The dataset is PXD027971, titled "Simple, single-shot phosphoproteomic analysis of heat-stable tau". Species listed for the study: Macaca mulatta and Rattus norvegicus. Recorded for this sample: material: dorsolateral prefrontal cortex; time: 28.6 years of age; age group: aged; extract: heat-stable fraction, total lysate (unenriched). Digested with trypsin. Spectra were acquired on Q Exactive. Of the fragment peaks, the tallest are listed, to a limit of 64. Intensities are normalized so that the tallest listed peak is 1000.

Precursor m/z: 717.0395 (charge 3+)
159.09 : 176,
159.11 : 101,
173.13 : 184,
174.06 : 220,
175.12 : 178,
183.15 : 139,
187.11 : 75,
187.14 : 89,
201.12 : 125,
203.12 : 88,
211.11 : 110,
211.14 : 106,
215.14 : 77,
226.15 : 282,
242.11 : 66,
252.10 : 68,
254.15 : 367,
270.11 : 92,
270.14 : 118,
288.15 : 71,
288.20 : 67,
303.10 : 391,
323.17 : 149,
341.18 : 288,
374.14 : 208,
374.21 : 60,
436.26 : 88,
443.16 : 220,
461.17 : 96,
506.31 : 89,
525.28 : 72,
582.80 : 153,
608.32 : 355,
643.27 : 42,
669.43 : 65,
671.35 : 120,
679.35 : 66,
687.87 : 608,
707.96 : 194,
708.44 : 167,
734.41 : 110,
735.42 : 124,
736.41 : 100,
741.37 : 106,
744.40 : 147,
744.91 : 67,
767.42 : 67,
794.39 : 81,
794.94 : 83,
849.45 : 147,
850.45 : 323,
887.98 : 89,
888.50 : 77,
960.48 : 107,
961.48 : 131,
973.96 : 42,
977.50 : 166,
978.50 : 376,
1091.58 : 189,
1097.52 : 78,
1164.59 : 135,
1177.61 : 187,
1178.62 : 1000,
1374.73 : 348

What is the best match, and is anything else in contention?
  M[Oxidation]EANVTIPIWQNKPHGAAR (99%)

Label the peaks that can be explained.
687.87 y12²⁺
978.50 y9
608.32 y6
1374.73 y12
850.45 y8
175.12 y1
159.09 immonium W
582.80 y10²⁺
744.40 y13²⁺
1164.59 y10
961.48 y9-NH3
736.41 y7
794.94 y14²⁺
525.28 internal-PIWQ
767.42 internal-PIWQNK
679.35 y12-NH3²⁺
374.21 y4

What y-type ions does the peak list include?
y1, y4, y6, y7, y8, y9, y10, y12, y13 and y14.

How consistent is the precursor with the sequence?
The m/z should be 717.0372 in theory, so the error is +3.2 ppm.

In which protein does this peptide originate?
Mitochondrial fission regulator 1-like (Mtfr1l, Q5XII9, Rattus norvegicus), residues 1 to 19; number of other genes with the same peptide: 1.